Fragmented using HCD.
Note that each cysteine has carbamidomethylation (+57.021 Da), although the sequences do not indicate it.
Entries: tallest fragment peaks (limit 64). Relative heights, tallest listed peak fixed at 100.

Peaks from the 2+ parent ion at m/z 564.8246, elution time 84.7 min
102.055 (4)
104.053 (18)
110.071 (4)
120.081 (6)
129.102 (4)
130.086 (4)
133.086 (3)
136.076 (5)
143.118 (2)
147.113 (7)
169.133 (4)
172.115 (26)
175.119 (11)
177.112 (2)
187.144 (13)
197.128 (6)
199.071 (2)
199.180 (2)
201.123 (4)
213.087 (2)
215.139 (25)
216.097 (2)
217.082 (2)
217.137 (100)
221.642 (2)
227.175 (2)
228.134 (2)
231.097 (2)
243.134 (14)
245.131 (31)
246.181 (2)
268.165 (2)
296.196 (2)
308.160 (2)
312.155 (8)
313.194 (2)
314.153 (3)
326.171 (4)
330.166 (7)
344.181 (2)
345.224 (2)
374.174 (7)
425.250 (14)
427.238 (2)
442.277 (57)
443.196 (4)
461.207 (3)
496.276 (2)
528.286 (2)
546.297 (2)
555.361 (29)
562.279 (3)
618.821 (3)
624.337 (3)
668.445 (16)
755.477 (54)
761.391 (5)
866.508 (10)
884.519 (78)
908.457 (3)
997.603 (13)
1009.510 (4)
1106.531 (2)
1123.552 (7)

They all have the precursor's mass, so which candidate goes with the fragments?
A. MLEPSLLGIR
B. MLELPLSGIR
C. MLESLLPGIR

C, peptide MLESLLPGIR. b and y ions matched to peaks: 7 for A, 7 for B and 11 for C.

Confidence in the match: 99%
Ions assigned: [(175.119, "y1"), (345.224, "y3"), (442.277, "y4"), (555.361, "y5"), (668.445, "y6"), (755.477, "y7"), (884.519, "y8"), (997.603, "y9"), (245.131, "b2"), (374.174, "b3"), (461.207, "b4"), (425.250, "y4-NH3"), (866.508, "y8-H2O"), (443.196, "b4-H2O"), (217.137, "a2"), (199.071, "int(ES-H2O)"), (199.180, "int(LL-CO)"), (201.123, "int(SL)"), (215.139, "int(LE-CO)"), (217.082, "int(ES)"), (227.175, "int(LL)"), (243.134, "int(LE)"), (268.165, "int(LPG)"), (312.155, "int(LES-H2O)"), (330.166, "int(LES)"), (102.055, "Imm-E"), (104.053, "Imm-M")]